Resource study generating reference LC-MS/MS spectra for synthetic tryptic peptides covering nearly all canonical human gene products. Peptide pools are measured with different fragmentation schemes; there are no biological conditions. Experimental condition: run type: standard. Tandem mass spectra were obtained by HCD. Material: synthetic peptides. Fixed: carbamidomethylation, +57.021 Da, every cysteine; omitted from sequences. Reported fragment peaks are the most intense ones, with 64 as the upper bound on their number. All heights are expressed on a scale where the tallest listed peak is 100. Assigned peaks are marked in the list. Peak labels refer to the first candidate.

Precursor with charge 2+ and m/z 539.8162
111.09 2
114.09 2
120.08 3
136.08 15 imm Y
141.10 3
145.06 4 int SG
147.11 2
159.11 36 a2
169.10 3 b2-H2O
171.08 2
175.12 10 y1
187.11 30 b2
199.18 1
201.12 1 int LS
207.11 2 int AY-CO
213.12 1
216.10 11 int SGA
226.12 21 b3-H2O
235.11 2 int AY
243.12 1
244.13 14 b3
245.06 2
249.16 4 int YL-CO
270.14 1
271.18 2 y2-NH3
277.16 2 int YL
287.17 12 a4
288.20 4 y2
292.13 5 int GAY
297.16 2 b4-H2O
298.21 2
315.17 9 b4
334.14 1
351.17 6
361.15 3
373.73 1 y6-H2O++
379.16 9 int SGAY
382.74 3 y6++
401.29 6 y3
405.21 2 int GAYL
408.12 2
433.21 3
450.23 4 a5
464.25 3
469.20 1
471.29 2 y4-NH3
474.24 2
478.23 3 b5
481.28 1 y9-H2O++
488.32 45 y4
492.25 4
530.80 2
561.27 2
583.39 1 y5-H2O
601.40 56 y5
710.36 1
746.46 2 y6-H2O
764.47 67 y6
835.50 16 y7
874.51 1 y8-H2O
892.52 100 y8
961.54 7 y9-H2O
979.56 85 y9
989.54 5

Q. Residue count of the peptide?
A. 10 residues in total.

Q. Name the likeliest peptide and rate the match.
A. VSGAYLSLLR (confidence 0.99)

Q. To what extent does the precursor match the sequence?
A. The calculated m/z is 539.8164, so the error is -0.4 ppm.

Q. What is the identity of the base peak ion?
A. m/z 892.52 is due to y8, that is, the last 8 residues (GAYLSLLR), charge 1+.

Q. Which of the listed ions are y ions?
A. y1, y2, y3, y4, y5, y6, y7, y8 and y9.

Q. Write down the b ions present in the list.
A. b2, b3, b4 and b5.